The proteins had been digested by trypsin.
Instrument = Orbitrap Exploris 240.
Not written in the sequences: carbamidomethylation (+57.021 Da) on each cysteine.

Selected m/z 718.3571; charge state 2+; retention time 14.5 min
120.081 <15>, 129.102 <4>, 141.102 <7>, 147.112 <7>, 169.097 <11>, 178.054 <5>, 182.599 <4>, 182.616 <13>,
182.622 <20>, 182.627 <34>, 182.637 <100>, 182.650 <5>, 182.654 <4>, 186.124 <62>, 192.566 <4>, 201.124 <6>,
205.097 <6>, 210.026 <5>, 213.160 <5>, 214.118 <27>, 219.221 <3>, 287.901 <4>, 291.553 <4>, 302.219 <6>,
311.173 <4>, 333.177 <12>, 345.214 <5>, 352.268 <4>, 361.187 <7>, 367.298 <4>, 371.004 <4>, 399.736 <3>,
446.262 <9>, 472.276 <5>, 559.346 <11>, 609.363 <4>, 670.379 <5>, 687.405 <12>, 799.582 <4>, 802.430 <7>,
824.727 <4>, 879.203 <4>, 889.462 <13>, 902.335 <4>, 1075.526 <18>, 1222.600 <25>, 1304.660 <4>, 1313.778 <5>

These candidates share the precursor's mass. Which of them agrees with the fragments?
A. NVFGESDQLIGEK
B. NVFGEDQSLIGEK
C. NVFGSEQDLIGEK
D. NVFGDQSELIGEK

NVFGESDQLIGEK (A). Ion matches (b and y): 11 for A, 9 for B, 9 for C and 8 for D.

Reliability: 99%
Fragment matches: y1 at 147.11, y3 at 333.18, y4 at 446.26, y5 at 559.35, y6 at 687.41, y7 at 802.43, y8 at 889.46, y10 at 1075.53, y11 at 1222.60, b2 at 214.12, b3 at 361.19, y1-H2O at 129.10, y6-NH3 at 670.38, a2 at 186.12, int(FG) at 205.10, imm F at 120.08